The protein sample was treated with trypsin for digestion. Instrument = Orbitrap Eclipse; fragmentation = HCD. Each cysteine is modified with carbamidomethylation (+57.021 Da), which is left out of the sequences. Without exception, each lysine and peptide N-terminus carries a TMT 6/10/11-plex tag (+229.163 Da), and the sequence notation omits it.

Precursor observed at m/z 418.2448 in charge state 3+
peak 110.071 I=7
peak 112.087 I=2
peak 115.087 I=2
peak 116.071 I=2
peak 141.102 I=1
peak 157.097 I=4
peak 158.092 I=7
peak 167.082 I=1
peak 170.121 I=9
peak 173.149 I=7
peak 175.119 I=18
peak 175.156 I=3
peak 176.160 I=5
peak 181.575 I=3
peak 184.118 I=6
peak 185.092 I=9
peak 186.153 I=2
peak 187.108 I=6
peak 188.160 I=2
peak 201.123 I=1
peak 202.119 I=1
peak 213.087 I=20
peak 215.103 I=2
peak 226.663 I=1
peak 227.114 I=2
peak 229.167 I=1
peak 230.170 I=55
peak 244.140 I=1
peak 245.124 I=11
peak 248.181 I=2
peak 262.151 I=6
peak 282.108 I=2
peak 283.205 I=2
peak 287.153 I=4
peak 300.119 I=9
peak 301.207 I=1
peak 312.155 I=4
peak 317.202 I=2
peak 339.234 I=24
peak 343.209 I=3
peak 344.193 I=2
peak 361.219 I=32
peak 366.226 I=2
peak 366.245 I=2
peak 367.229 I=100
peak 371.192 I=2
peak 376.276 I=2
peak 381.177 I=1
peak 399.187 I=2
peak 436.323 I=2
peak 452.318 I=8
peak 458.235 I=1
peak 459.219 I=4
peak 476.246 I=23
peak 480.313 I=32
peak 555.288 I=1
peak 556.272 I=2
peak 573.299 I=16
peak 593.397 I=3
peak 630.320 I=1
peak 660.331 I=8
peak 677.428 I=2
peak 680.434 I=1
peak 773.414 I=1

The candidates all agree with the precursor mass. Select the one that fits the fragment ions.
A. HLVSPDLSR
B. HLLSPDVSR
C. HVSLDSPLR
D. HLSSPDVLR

HLLSPDVSR (B). Matched ions (b and y): 6 for A, 13 for B, 3 for C and 5 for D.

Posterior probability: 99%
Peak labels:
mz,ion
110.071,imm H
112.087,imm R-NH3
157.097,internal-SP-CO
158.092,y(1)-NH3
167.082,internal-SP-H2O
175.119,y(1)
184.118,b(1) 2+
185.092,internal-SP
187.108,internal-VS
201.123,internal-LS
213.087,internal-PD
215.103,internal-DV
230.170,tag ion
244.140,y(2)-H2O
245.124,y(2)-NH3
262.151,y(2)
282.108,internal-SPD-H2O
287.153,y(5) 2+
300.119,internal-SPD
312.155,internal-PDV
339.234,a(1)
343.209,y(3)-H2O
344.193,y(3)-NH3
361.219,y(3)
367.229,b(1)
399.187,internal-SPDV
452.318,a(2)
458.235,y(4)-H2O
459.219,y(4)-NH3
476.246,y(4)
480.313,b(2)
555.288,y(5)-H2O
556.272,y(5)-NH3
573.299,y(5)
593.397,b(3)
660.331,y(6)
680.434,b(4)
773.414,y(7)